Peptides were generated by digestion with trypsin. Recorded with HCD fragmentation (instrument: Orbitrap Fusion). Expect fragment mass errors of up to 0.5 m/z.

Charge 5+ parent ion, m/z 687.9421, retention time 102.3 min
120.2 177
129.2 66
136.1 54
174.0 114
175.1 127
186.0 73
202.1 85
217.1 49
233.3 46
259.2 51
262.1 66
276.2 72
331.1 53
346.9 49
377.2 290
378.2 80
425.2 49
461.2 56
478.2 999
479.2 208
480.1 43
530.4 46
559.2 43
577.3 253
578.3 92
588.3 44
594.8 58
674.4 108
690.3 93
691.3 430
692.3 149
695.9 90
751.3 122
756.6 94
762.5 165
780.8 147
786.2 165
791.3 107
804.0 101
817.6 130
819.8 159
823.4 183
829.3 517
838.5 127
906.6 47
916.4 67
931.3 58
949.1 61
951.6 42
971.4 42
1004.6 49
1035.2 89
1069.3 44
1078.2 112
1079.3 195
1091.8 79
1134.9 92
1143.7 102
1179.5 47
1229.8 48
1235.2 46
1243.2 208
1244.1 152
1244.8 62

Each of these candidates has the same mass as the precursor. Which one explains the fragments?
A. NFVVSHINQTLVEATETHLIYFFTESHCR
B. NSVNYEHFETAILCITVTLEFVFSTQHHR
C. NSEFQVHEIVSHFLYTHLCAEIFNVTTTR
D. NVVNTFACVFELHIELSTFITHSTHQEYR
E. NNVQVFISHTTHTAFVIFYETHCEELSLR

C
b and y ions that find a matching peak: 6 for A, 6 for B, 21 for C, 5 for D and 4 for E.

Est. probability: 99%
Ion assignments: 136.1 imm Y | 174.0 a2 | 175.1 y1 | 202.1 b2 | 259.2 y2-NH3 | 276.2 y2 | 331.1 b3 | 377.2 y3 | 378.2 y3 iso1 | 478.2 y4 or b4 | 559.2 y5-H2O | 577.3 y5 | 588.3 b5-H2O | 674.4 y6-NH3 | 691.3 y6 | 692.3 y6 iso1 | 762.5 b19(3+) | 786.2 b20(3+) | 829.3 b21(3+) | 838.5 y7 | 951.6 y8 | 971.4 b8 | 1035.2 b17(2+) | 1091.8 b18(2+) | 1243.2 b21(2+)